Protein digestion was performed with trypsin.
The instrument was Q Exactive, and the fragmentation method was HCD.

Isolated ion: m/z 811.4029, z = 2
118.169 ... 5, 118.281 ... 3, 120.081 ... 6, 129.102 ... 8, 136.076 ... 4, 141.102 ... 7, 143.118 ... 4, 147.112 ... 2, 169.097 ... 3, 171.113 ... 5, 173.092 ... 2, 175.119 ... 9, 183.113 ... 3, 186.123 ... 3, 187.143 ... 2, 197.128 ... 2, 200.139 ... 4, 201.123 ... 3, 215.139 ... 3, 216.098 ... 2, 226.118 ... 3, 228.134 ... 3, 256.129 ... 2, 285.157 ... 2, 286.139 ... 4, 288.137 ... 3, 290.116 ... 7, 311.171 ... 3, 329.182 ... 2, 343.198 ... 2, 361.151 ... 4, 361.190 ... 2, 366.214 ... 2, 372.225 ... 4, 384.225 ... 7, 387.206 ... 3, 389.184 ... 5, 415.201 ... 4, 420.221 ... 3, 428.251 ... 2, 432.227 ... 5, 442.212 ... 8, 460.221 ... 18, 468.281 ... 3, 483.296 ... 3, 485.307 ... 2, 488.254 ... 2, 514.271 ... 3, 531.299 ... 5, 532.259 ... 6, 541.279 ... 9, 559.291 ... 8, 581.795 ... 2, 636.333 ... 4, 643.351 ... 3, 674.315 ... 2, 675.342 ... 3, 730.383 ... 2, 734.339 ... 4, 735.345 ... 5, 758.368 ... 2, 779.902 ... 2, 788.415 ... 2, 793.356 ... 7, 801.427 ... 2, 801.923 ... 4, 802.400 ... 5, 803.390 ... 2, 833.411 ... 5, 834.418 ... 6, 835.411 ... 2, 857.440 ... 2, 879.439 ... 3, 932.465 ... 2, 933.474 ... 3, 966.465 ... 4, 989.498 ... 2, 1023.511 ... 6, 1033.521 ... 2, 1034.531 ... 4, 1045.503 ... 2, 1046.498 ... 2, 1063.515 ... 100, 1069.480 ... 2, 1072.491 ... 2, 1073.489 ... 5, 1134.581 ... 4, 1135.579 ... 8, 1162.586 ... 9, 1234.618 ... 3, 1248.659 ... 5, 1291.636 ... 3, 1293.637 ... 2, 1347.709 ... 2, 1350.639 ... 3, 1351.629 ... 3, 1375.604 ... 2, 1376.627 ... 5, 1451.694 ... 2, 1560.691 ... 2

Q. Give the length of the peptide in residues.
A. Residue count: 16.

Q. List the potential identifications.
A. VATGMVPSGWSATTTR
Assignment confidence: 99%

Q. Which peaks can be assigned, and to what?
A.
175.12 → y(1)
636.33 → y(6)
879.44 → y(8)
966.47 → y(9)
1063.52 → y(10)
532.26 → y(10)(2+)
1162.59 → y(11)
581.80 → y(11)(2+)
1293.64 → y(12)
1350.64 → y(13)
1451.69 → y(14)
171.11 → b(2)
329.18 → b(4)
460.22 → b(5)
559.29 → b(6)
1045.50 → y(10)-H2O
1046.50 → y(10)-NH3
311.17 → b(4)-H2O
442.21 → b(5)-H2O
541.28 → b(6)-H2O
143.12 → a(2)
432.23 → a(5)
531.30 → a(6)
802.40 → precursor-H2O(2+)
173.09 → int(AT)
197.13 → int(VP)
288.14 → int(GMV)
290.12 → int(TGM)
361.15 → int(ATGM)
389.18 → int(TGMV)
415.20 → int(MVPS)

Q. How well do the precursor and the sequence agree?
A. The error is -1.1 ppm relative to the theoretical m/z of 811.4038.

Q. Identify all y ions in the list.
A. y1, y6, y8, y9, y10, y11, y12, y13 and y14.

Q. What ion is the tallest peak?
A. Ion: y(10). m/z: 1063.515. Corresponds to the last 10 residues (PSGWSATTTR), charge 1+.